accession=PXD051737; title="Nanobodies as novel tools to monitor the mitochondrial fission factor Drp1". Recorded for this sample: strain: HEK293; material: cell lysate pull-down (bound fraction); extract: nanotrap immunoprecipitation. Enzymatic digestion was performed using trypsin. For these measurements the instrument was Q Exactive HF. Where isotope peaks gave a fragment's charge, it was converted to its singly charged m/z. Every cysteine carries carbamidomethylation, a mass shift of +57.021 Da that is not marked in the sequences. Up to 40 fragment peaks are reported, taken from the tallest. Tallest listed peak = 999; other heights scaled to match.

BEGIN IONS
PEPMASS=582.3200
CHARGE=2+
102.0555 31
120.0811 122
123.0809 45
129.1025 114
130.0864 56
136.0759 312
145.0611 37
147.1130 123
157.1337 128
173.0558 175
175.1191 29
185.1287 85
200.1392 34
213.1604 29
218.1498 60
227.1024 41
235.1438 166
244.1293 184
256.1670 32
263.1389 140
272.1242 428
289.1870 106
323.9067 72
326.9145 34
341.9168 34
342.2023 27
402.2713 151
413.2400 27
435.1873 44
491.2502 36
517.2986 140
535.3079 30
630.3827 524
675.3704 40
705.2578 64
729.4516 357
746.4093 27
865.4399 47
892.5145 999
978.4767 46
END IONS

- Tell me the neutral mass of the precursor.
  Neutral mass = 2 × (m/z − 1.00728) = 1162.625 Da.

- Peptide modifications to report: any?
  No, none.

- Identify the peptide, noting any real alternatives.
  DGVYVLDLAAK
Match probability: 99%

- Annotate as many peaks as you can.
  147.1130 y1 +K
218.1498 y2 +A
289.1870 y3 +A
402.2713 y4 +L
517.2986 y5 +D
630.3827 y6 +L
729.4516 y7 +V
892.5145 y8 +Y
173.0558 b2 +DG
272.1242 b3 +V
435.1873 b4 +Y
129.1025 y1-H2O
130.0864 y1-NH3
200.1392 y2-H2O
145.0611 a2
244.1293 a3
157.1337 internal LA-CO
185.1287 internal LA
213.1604 internal VL
235.1438 internal VY-CO
256.1670 internal LAA
263.1389 internal VY
342.2023 internal LDL
413.2400 internal LDLA
491.2502 internal YVLD
136.0759 imm. Y